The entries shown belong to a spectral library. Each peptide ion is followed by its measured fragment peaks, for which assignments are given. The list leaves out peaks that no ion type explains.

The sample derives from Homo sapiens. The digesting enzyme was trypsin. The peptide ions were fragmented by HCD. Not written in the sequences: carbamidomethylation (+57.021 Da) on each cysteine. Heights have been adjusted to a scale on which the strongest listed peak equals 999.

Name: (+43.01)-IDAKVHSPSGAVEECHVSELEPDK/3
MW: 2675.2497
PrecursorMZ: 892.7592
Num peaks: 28
185.091 56 internal SP
201.124 50 internal VE-CO
213.086 96 internal PD
225.098 60 internal HS
229.118 67 internal VE
237.134 54 internal VH
262.138 160 y2
341.185 41 y3-H2O
359.192 999 y3
471.257 91 b4
488.240 54 y4
527.263 84 y9^2
601.317 72 y5
607.282 69 y10^2
707.388 77 b6
794.406 84 b7
817.388 530 y7
887.081 277 prec-NH3^3
916.461 177 y8
941.926 254 y17^2
985.440 210 y18^2
1053.516 65 y9
1053.983 297 y19^2
1054.487 528 y19^2 iso1
1103.511 61 y20^2
1159.533 81 b21^2
1205.624 80 b12
1342.580 60 y11
Confidence in the match: firm

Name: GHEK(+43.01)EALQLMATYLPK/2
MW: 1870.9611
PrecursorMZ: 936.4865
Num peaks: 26
129.103 190 y1-H2O
130.086 74 y1-NH3
136.076 203 Y immonium
147.113 156 y1
167.093 67 a2
195.087 561 b2
226.155 160 y2-H2O
244.165 999 y2
324.129 348 b3
357.250 228 y3
495.231 53 b4
590.785 151 b10^2
621.356 70 y5
624.276 48 b5
808.400 72 b7
823.433 73 y7
927.972 218 prec-NH3^2
1032.514 67 b9-NH3
1064.581 142 y9
1177.655 60 y10
1178.656 60 y10 iso1
1180.563 856 b10
1248.701 150 y11
1249.695 180 y11 iso1
1377.744 141 y12
1498.691 56 b13-NH3
Confidence in the match: firm

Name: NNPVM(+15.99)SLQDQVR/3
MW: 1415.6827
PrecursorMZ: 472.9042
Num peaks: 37
158.093 31 y1-NH3
169.134 231 internal PV-CO
173.130 49 internal SL-CO
175.120 277 y1
183.114 32 internal SL-H2O
197.130 129 internal PV
201.100 44 a2
201.124 38 internal SL
212.068 170 b2-NH3
229.094 224 b2
244.094 93 internal QD
257.162 37 y2-NH3
274.189 94 y2
309.121 42 b3-NH3
314.166 77 y5-H2O^2
326.147 73 b3
344.166 109 internal PVM(+15.99)
385.222 75 y3-NH3
397.223 59 a4
402.247 369 y3
408.189 90 b4-NH3
423.233 32 y7^2
425.216 131 b4
431.197 67 internal PVM(+15.99)S
500.249 42 y4-NH3
517.276 680 y4
555.226 36 b5-NH3
572.250 48 b5
627.325 178 y5-H2O
628.309 380 y5-NH3
641.276 66 b6-H2O
645.335 999 y5
659.287 105 b6
758.418 95 y6
845.449 127 y7
928.486 48 y8-CH4SO
992.487 48 y8
Confidence in the match: firm

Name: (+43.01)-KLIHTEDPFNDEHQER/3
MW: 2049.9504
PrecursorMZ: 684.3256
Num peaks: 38
175.119 209 y1
217.134 120 internal PF-CO
239.113 50 internal HT
245.128 39 internal PF
251.150 130 internal IH
257.198 37 a2
268.165 112 b2-NH3
285.144 114 y4^2
285.192 99 b2
304.161 39 y2
340.659 102 y5-H2O^2
432.219 306 y3
440.731 41 b7^2
464.200 152 y7^2
474.201 47 internal DPFN
480.736 38 b8-NH3^2
483.182 202 internal HTED
537.734 39 y8^2
538.232 48 y8^2 iso1
569.282 345 y4
577.748 150 y9-NH3^2
586.259 999 y9^2
678.322 43 prec-H2O^3
678.648 261 prec-NH3^3
698.317 257 y5
758.824 148 y12^2
813.341 225 y6
818.332 49 y13-H2O^2
818.839 153 y13-NH3^2
827.346 219 y13^2
827.847 258 y13^2 iso1
863.425 216 b7-NH3
875.384 97 y14-NH3^2
880.450 311 b7
910.371 38 y7-NH3
927.391 503 y7
1074.454 144 y8
1171.507 191 y9
Confidence in the match: firm

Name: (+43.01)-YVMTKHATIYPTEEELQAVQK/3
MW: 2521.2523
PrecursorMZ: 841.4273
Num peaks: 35
181.097 98 internal PT-H2O
199.108 176 internal PT
257.161 169 y2-H2O
258.144 163 y2-NH3
275.170 175 y2
299.170 93 internal QAV
310.140 137 internal PTE-H2O
328.150 102 internal PTE
374.238 167 y3
429.194 183 b7-NH3^2
445.277 326 y4
457.189 251 internal PTEE
479.235 138 b8-H2O^2
488.242 105 b8^2
573.336 280 y5
627.321 157 y11-H2O^2
636.326 516 y11^2
636.827 537 y11^2 iso1
686.423 294 y6
717.852 244 y12^2
803.383 144 b6
815.466 274 y7
874.416 152 b7
944.501 328 y8
957.460 238 b8-H2O
975.467 316 b8
1070.550 364 b9-H2O
1071.535 263 b9-NH3
1073.545 373 y9
1088.551 431 b9
1174.596 405 y10
1234.587 118 b10-NH3
1251.614 476 b10
1271.646 999 y11
1434.697 147 y12
Confidence in the match: good